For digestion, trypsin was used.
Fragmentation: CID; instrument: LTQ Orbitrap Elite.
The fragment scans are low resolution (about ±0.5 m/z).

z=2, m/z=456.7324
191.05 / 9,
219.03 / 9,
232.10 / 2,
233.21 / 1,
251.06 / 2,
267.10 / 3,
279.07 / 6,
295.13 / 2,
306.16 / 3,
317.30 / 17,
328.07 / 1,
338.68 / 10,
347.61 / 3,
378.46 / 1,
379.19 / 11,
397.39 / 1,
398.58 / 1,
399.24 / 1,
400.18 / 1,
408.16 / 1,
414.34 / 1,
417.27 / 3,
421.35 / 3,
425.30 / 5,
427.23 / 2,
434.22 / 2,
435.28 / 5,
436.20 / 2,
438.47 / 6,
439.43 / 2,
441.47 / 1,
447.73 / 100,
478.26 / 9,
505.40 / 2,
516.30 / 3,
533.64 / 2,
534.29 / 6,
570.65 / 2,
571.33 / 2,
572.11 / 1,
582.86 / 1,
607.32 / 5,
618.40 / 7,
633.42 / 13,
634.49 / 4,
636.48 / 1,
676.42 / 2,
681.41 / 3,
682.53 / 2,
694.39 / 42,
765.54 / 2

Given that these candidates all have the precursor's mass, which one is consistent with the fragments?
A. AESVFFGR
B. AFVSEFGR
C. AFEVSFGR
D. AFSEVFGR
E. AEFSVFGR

Option D.

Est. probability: 0.99
Ions assigned: 191.05 (a2), 219.03 (b2), 232.10 (y2), 306.16 (b3), 338.68 (y6-H2O++), 379.19 (y3), 417.27 (b4-H2O), 421.35 (y7++), 435.28 (b4), 436.20 (b4 13C), 447.73 (prec-H2O++), 478.26 (y4), 516.30 (b5-H2O), 534.29 (b5), 607.32 (y5), 681.41 (b6), 694.39 (y6)